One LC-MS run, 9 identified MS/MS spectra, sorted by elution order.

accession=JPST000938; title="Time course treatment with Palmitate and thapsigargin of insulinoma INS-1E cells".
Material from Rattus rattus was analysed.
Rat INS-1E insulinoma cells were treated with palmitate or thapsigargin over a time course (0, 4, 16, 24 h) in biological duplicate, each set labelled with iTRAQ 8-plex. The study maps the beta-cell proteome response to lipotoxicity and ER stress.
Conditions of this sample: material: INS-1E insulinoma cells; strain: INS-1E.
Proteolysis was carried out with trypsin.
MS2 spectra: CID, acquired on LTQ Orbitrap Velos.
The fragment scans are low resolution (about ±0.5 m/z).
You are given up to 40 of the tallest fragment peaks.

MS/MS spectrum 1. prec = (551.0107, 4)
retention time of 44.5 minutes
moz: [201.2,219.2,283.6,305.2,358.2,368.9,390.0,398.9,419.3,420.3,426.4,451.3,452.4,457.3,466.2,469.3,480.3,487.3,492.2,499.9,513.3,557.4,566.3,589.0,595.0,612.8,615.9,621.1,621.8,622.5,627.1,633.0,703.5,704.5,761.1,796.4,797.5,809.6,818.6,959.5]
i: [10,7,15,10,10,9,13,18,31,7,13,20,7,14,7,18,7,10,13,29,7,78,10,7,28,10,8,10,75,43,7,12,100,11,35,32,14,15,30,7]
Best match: [iTRAQ8plex]-NM[Oxidation]DDYEDFDEK[iTRAQ8plex]R - 99%
Molecular formula: C79[13C]14H141N23[15N]2O34S | Protein match: LMBR1 domain containing 2 (Lmbrd2, D3ZUP8) | Residues: 286-297
Ions assigned:
703.5 → y8^2
557.4 → y6^2
621.8 → y7^2
761.1 → y9^2
796.4 → b4
419.3 → b1
818.6 → y10^2
499.9 → y5^2
595.0 → y11^3
469.3 → y8^3
398.9 → b4^2
797.5 → b4 M+1
426.4 → y4^2
612.8 → y7-H2O^2
566.3 → b2
368.9 → y3^2
420.3 → b1 M+1
959.5 → b5
480.3 → b5^2

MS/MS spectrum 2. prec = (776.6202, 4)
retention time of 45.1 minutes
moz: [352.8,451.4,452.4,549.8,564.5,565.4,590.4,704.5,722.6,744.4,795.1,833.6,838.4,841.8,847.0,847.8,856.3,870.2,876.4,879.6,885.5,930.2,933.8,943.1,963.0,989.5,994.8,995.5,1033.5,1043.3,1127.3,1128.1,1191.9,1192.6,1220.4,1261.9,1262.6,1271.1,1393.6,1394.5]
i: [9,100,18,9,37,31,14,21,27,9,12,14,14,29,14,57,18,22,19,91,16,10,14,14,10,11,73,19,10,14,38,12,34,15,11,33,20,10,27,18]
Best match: [Acetyl]-AM[Oxidation]AEGERTEC[Carbamidomethyl]AEPPRDEPPAEGTLK[iTRAQ8plex] - 90%
Molecular formula: C121[13C]7H207N36[15N]O48S2 | Protein match: Serine/threonine-protein phosphatase 5 (Ppp5c, P53042) | Residues: 2-26
Ions assigned:
451.4 → y1
994.8 → b17^2
847.8 → b23^3
1127.3 → b20^2
564.5 → y2
1191.9 → b21^2
1261.9 → b23-H2O^2 or b23-NH3^2
722.6 → y4
1393.6 → b12
704.5 → y4-H2O
856.3 → y13^2
452.4 → y1 M+1
1394.5 → b12 M+1
1043.3 → b18^2
847.0 → y13-H2O^2
833.6 → y5-H2O
1220.4 → b22^2 or y19-H2O^2
930.2 → b16^2
1033.5 → b9

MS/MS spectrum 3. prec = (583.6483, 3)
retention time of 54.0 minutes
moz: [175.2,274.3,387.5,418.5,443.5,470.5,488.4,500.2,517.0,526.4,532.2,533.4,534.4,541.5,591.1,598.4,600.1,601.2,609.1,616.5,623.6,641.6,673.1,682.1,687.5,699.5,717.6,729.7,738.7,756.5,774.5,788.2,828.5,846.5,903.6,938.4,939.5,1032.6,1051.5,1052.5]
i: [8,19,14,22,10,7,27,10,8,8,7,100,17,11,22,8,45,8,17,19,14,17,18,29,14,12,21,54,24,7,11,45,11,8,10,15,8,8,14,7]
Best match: [iTRAQ8plex]-LDPGSEETQTLVR - 99%
Molecular formula: C67[13C]7H125N20[15N]O27
Ions assigned:
533.4 → b2
729.7 → b11-H2O^2
600.1 → y11-H2O^2
788.2 → b12^2
682.1 → b10^2
488.4 → y4
738.7 → b11^2
418.5 → b1
717.6 → y6
616.5 → y5
274.3 → y2
673.1 → b10-H2O^2
534.4 → b2 M+1
609.1 → y11^2
687.5 → b4
387.5 → y3
699.5 → y6-H2O
774.5 → b5
828.5 → y7-H2O
443.5 → b6-H2O^2
903.6 → b6
1032.6 → b7
175.2 → y1
846.5 → y7
598.4 → y5-H2O
517.0 → b7^2
470.5 → y4-H2O
756.5 → b5-H2O
532.2 → y9^2

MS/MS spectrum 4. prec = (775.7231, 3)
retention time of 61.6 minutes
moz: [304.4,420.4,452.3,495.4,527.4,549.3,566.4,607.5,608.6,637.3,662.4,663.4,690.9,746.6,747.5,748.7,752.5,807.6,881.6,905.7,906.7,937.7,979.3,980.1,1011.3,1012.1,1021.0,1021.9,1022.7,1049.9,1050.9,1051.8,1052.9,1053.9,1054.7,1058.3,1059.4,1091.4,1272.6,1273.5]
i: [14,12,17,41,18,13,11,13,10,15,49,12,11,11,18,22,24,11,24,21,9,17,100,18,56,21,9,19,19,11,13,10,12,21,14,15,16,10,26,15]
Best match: [iTRAQ8plex]-FNADEFEDM[Oxidation]VAEK[iTRAQ8plex]R - 99%
Molecular formula: C87[13C]14H157N25[15N]2O33S
Ions assigned:
1272.6 → b8
752.5 → b4
881.6 → b5
1053.9 → y6
527.4 → y6^2
937.7 → y13^2
452.3 → b1
1273.5 → b8 M+1
637.3 → b3
1054.7 → y6 M+1
304.4 → y2^2
607.5 → y2
807.6 → y4
566.4 → b2

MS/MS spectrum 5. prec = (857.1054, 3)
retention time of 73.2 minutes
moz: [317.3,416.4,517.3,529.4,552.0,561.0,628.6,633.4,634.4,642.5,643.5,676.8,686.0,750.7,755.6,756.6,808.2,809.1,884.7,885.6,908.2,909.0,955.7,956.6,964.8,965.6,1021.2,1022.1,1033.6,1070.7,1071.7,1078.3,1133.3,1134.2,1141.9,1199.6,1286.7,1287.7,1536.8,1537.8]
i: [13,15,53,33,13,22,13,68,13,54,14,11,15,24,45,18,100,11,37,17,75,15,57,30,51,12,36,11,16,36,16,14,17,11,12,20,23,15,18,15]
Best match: [iTRAQ8plex]-GRDPTSDSYSEDAELLLQIR - 99%
Molecular formula: C102[13C]7H177N30[15N]O40 | Protein match: SUMO-activating enzyme subunit 1 (Sae1, Q6AXQ0) | Residues: 257-276
Ions assigned:
808.2 → b12^2
908.2 → b14^2
633.4 → b3
955.7 → y8
642.5 → y5
517.3 → b7^2
964.8 → b15^2
755.6 → y6
884.7 → y7
1021.2 → b16^2
1070.7 → y9
529.4 → y4
956.6 → y8 M+1
750.7 → b11^2
1286.7 → y11
561.0 → b8^2
1199.6 → y10
1536.8 → y13
756.6 → y6 M+1
885.6 → y7 M+1
1033.6 → b7
1071.7 → y9 M+1
1287.7 → y11 M+1
1537.8 → y13 M+1
686.0 → b10^2
416.4 → y3
643.5 → y5 M+1
634.4 → b3 M+1
317.3 → b3^2
1141.9 → b18^2
676.8 → b10-H2O^2

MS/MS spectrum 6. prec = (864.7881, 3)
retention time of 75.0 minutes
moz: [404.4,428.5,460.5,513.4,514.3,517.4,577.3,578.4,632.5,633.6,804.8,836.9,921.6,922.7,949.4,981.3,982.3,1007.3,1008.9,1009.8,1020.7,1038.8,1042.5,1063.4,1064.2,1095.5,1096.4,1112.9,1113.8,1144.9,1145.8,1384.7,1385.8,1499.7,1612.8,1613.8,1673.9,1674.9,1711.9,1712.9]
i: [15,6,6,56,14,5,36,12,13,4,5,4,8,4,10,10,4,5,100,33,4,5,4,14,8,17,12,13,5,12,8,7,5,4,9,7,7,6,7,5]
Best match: [iTRAQ8plex]-VIDSSDVVVQVLDARDPM[Oxidation]GTR - 90%
Molecular formula: C102[13C]7H186N31[15N]O38S | Protein match: Nucleolar GTP-binding protein 2 (Gnl2, F7ENI9) | Residues: 213-233
Ions assigned:
1008.9 → b16^2
577.3 → y5
1095.5 → y20^2
404.4 → b1
632.5 → b3
578.4 → y5 M+1
981.3 → y18^2
921.6 → b6
1673.9 → b13
1674.9 → b13 M+1
460.5 → y8^2
1038.8 → y19^2
517.4 → b2
1020.7 → b7
836.9 → y15^2
922.7 → b6 M+1
633.6 → b3 M+1

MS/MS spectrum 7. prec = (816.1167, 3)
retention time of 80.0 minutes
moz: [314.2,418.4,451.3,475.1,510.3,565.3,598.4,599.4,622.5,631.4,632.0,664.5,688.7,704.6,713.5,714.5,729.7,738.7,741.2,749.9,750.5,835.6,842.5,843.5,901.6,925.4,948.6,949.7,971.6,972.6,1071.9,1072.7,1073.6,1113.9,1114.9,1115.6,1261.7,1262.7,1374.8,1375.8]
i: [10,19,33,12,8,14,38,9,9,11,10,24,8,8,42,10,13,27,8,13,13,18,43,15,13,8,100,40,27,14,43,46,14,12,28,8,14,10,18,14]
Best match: [iTRAQ8plex]-LFVGNLPTDITEEDFK[iTRAQ8plex] - 99%
Molecular formula: C98[13C]14H176N24[15N]2O34 | Protein match: Paraspeckle component 1 (Pspc1, Q4KLH4) | Residues: 83-98
Ions assigned:
948.6 → b6
1072.7 → y6
842.5 → y4
713.5 → y3
949.7 → b6 M+1
598.4 → y2
451.3 → y1
738.7 → b11^2
971.6 → y5
664.5 → b3
418.4 → b1
835.6 → b5
1374.8 → b10
843.5 → y4 M+1
1073.6 → y6 M+1
1375.8 → b10 M+1
565.3 → b2
1261.7 → b9
972.6 → y5 M+1
749.9 → y10^2
729.7 → b11-H2O^2
475.1 → b6^2
631.4 → b9^2
714.5 → y3 M+1
1262.7 → b9 M+1
622.5 → b9-H2O^2
599.4 → y2 M+1
925.4 → b14^2
741.2 → y10-H2O^2

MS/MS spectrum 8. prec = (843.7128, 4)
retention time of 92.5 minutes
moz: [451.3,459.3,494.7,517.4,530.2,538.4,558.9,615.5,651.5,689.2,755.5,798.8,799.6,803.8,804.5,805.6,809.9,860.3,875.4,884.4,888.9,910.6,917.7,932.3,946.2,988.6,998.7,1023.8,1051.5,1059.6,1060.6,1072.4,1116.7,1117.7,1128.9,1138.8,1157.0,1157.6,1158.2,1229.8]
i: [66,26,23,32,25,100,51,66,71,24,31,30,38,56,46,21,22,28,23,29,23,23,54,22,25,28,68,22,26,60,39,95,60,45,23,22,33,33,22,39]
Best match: [iTRAQ8plex]-LVSEAIAAGIFNDLGSGSNIDLC[Carbamidomethyl]VISK[iTRAQ8plex] - 99%
Molecular formula: C134[13C]14H247N37[15N]2O47S | Protein match: Proteasome subunit beta type-7 (Psmb7, Q9JHW0) | Residues: 197-223
Ions assigned:
538.4 → y2
1072.4 → y17^2
651.5 → y3
998.7 → y16^2
451.3 → y1
1116.7 → b9
1059.6 → b8
803.8 → b13^2
917.7 → b6
1060.6 → b8 M+1
1229.8 → b10
1157.0 → y19^2
517.4 → b2
755.5 → y11^2
884.4 → y14^2
988.6 → b7
860.3 → b14^2
459.3 → b6^2
1128.9 → y18^2
888.9 → b15^2
910.6 → y5
1138.8 → y7
1023.8 → y6

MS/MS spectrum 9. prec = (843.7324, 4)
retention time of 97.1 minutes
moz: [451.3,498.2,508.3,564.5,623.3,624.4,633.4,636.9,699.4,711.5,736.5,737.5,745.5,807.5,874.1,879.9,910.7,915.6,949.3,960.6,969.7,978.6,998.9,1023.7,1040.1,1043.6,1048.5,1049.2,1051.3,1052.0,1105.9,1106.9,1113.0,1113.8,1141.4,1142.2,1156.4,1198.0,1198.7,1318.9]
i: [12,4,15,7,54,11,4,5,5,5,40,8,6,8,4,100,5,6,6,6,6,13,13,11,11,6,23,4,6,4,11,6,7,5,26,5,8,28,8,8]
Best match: [iTRAQ8plex]-TGAIVDVPVGDELLGRVVDALGNAIDGK[iTRAQ8plex] - 90%
Molecular formula: C134[13C]14H251N39[15N]2O47
Ions assigned:
623.3 → y3
736.5 → y4
1141.4 → b20^2
1048.5 → b18^2
508.3 → y2
978.6 → y7
998.9 → b17^2
451.3 → y1
624.4 → y3 M+1
1105.9 → b19^2
1318.9 → b24^2
737.5 → y4 M+1
807.5 → y5